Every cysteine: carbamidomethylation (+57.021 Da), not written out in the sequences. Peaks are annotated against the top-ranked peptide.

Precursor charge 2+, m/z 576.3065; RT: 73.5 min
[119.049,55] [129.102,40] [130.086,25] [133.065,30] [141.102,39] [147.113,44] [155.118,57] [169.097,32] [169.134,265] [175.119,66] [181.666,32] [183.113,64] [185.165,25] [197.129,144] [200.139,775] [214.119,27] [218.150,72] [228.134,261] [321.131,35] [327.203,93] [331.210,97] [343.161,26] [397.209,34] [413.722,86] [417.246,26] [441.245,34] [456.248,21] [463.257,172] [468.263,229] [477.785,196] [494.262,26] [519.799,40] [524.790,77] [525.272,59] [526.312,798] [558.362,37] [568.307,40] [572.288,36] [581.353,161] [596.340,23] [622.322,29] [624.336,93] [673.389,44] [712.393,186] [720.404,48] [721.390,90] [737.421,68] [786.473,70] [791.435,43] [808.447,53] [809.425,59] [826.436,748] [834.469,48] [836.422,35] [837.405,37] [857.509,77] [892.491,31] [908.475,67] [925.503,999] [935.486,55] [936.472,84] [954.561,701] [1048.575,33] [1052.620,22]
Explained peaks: y1 +R at 175.119, y3 +IE at 417.246, y5 +W[Trp->Kynurenin]L at 720.404, y6 +A at 791.435, y7 +T at 892.491, b4-H2O at 343.161
Peptide: SATTAW[Trp->Kynurenin]LIER, 40%; else something else, 60%
Neutral mass: 1150.598 Da

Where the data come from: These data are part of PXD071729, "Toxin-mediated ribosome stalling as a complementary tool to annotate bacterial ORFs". Taxon: Mycobacterium tuberculosis H37Rv. The digestion used trypsin. Instrument | Orbitrap Eclipse.